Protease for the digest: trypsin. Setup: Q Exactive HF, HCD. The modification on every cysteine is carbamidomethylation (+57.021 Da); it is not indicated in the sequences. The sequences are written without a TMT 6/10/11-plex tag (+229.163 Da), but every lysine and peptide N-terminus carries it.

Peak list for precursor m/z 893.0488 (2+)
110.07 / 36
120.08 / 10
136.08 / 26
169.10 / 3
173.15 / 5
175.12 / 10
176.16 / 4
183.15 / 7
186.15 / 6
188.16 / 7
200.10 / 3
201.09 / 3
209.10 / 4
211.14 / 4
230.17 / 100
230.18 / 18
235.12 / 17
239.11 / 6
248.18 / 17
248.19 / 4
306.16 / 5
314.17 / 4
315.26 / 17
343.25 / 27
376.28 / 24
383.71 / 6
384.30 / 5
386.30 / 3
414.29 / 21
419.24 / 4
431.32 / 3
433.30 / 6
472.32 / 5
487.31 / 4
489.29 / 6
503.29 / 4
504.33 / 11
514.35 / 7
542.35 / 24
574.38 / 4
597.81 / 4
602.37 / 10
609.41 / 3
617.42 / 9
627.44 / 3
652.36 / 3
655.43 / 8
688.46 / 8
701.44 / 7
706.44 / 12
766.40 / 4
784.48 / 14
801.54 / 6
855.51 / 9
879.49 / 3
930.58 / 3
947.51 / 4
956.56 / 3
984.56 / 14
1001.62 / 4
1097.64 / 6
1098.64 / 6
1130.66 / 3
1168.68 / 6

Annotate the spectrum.
y1+: 376.28
y2+: 504.33
y3+: 617.42
y4+: 688.46
y5+: 801.54
y6+: 930.58
y7+: 1001.62
y8+: 1130.66
b1+: 343.25
b2+: 414.29
b3+: 542.35
b4+: 655.43
b5+: 784.48
b6+: 855.51
b7+: 984.56
b8+: 1097.64
b9+: 1168.68
y2-NH3+: 487.31
a1+: 315.26
a2+: 386.30
a3+: 514.35
a4+: 627.44
a7+: 956.56
internal LEA: 314.17
intact tag: 230.17
b8+ isotope: 1098.64

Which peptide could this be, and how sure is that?
IAQLEAELALQK (confidence 99%)